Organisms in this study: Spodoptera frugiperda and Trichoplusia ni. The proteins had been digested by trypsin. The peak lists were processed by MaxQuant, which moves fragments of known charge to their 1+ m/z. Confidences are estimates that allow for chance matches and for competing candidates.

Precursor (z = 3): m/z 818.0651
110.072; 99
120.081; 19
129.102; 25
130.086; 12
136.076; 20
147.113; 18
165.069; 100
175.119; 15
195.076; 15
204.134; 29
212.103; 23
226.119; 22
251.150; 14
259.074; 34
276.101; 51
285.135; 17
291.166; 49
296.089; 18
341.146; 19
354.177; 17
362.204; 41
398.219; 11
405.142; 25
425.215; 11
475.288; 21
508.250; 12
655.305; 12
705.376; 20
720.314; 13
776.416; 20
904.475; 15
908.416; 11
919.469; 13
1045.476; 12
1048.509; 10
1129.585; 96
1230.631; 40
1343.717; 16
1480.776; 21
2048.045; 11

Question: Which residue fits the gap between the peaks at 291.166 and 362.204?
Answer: A difference of 71.038 is observed; it matches alanine (A), residue mass 71.037.

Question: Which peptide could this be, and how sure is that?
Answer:
1. M(+15.99)QEGTYVFHLTPQQATEIASGK (prob. 0.99)

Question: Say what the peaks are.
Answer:
ion	m/z
imm(H)	110.072
imm(F)	120.081
y1-H2O+	129.102
y1-NH3+	130.086
imm(Y)	136.076
y1+	147.113
y2+	204.134
b2-CH4SO+	212.103
int. PQ	226.119
int. HL	251.150
b2-NH3+	259.074
b2+	276.101
int. FH	285.135
y3+	291.166
b3-CH4SO+	341.146
int. PQQ	354.177
y4+	362.204
int. FHL	398.219
b3+	405.142
int. PQQA	425.215
y5+	475.288
int. PQQATE	655.305
y7+	705.376
y8+	776.416
y9+	904.475
b8-CH4SO+	908.416
b9-CH4SO+	1045.476
y11+	1129.585
y12+	1230.631
y13+	1343.717
y14+	1480.776
y19+	2048.045

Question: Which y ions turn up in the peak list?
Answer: y1, y2, y3, y4, y5, y7, y8, y9, y11, y12, y13, y14 and y19.

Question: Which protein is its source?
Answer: SFRICE_010831 (SFRICE_010831, A0A2H1V8U8, Spodoptera frugiperda), residues 246 to 267 (other genes whose proteins hold it: 1).

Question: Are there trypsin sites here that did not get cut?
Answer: There are none.

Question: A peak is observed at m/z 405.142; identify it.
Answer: m/z 405.142 = b3+; the first 3 residues (MQE), charge 1+.